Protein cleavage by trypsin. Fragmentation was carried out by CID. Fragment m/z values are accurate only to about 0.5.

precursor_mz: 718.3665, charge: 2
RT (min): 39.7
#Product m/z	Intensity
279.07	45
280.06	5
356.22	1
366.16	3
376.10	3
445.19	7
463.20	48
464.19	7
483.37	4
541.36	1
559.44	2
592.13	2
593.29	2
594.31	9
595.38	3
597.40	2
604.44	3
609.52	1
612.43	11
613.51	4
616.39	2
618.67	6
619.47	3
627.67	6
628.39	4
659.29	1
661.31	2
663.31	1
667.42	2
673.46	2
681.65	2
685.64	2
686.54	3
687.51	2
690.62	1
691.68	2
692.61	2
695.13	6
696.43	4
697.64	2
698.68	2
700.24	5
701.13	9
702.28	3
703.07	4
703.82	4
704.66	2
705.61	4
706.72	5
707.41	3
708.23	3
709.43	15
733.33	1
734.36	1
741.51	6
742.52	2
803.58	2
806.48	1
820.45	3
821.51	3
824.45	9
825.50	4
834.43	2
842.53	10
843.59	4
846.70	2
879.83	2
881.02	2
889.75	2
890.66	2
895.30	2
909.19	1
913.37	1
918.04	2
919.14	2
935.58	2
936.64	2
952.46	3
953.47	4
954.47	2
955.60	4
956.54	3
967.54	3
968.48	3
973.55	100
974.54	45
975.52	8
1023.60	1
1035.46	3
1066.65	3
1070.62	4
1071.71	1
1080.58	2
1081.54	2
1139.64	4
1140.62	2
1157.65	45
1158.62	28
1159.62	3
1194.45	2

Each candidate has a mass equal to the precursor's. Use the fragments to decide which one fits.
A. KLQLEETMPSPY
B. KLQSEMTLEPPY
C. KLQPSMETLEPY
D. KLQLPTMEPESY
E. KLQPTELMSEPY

Choice A, KLQLEETMPSPY. The matched b and y ions number 17 for A, 7 for B, 6 for C, 6 for D and 6 for E.

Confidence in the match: very likely
Ion assignments:
- 279.07: y2
- 366.16: y3
- 463.20: y4
- 594.31: y5
- 824.45: y7
- 953.47: y8
- 1066.65: y9
- 483.37: b4
- 612.43: b5
- 741.51: b6
- 842.53: b7
- 973.55: b8
- 1070.62: b9
- 1157.65: b10
- 445.19: y4-H2O
- 955.60: b8-H2O
- 1139.64: b10-H2O
- 709.43: precursor-H2O++
- 464.19: y4 isotope
- 613.51: b5 isotope
- 742.52: b6 isotope
- 843.59: b7 isotope
- 954.47: y8 isotope
- 974.54: b8 isotope
- 1071.71: b9 isotope
- 1158.62: b10 isotope